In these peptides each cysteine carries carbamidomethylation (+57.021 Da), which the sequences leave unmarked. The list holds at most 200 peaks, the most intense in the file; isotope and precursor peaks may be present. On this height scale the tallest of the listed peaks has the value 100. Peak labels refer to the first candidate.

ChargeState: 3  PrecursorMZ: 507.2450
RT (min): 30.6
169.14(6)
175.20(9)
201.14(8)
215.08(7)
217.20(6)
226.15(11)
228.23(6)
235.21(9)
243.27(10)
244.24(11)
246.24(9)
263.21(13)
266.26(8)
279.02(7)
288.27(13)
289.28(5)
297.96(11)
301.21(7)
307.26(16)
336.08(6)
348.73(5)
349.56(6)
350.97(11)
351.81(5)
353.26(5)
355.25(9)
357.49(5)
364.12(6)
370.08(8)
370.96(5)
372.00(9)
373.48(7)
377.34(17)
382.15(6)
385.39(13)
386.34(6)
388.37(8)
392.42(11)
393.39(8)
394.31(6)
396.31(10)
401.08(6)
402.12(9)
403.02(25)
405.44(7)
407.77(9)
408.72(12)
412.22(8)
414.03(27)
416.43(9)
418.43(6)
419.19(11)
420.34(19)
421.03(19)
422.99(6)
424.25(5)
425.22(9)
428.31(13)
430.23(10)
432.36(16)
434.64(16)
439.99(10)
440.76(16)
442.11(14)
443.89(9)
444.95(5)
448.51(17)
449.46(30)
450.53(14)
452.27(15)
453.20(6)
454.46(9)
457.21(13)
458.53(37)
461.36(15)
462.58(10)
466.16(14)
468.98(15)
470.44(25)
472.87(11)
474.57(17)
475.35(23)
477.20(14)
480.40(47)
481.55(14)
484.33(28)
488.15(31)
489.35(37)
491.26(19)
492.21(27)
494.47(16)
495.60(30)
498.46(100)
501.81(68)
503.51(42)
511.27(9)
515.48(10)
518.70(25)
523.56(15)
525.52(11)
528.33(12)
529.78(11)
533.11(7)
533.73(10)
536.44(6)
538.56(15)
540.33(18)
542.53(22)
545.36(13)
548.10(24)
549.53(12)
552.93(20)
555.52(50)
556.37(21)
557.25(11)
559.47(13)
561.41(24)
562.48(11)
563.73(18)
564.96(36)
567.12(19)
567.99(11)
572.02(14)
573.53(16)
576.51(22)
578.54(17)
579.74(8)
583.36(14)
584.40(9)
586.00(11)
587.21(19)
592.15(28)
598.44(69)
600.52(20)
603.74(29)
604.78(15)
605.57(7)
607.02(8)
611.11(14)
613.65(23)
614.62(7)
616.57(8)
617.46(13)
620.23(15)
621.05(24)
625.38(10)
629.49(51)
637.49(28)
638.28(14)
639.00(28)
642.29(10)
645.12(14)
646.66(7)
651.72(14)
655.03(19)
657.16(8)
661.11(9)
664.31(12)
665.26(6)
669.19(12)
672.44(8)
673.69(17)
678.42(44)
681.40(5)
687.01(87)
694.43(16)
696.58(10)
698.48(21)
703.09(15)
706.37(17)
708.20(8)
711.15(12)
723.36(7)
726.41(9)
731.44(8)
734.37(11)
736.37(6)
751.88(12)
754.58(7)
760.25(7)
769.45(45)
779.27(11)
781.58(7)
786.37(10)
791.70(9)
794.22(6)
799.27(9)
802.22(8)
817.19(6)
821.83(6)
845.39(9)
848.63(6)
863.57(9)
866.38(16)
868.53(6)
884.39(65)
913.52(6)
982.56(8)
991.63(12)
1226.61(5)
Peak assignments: y(11)^2 (687.01), y(10)^2 (629.49), y(11)^3 or b(11)^3 (458.53), y(9)^2 (564.96), y(4) (492.21), y(3) or b(6)-H2O^2 (377.34), y(7)^2 (432.36), b(2) (263.21), y(8) (991.63), y(2) (246.24), y(7) (863.57), b(5) (657.16), a(3) (364.12)
Sequence: FDEHKNEKDMVK 0.99
Modified residues: none
Theoretical neutral mass: 1518.7137 Da
Precursor mass error: -0.3 ppm
Backbone bonds with an ion: 7 of 11
From protein: NADH dehydrogenase [ubiquinone] 1 beta subcomplex subunit 9 (NDUFB9, A0A6J0TX65)
Observed mass: 1518.713 Da
Stretches of unproven order: N6-K8, D9-M10, V11-K12

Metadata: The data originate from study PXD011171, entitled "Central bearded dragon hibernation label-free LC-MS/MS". The biological material was derived from Pogona vitticeps. The proteins had been digested by trypsin. Acquired on Orbitrap Fusion Lumos. MS2 resolution: low (0.5 m/z tolerance).